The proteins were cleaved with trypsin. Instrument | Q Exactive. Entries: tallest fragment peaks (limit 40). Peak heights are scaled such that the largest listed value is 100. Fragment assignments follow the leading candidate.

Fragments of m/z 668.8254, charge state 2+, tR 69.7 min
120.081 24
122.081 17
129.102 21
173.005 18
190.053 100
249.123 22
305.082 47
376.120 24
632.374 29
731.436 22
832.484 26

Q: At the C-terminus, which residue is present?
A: K, that is, lysine.

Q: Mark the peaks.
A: 632.374 = y_5, 731.436 = y_6 +V, 832.484 = y_7 +T, 190.053 = b_1 +[Acetyl]-M[Oxidation], 305.082 = b_2 +D, 376.120 = b_3 +A, 129.102 = y_1-18

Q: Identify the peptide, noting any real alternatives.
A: [Acetyl]-M[Oxidation]DAETVSELRK, probability 99%

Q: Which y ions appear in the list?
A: y5, y6 and y7.

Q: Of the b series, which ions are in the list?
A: b1, b2 and b3.

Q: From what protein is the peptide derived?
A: RS15B, ribosomal protein 15B 40S small ribosomal subunit (RS15B, B8BXM5, Thalassiosira pseudonana), residues 1 to 11.

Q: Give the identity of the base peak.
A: You are looking at b_1 at m/z 190.053, which corresponds to the first residue (M), charge 1+.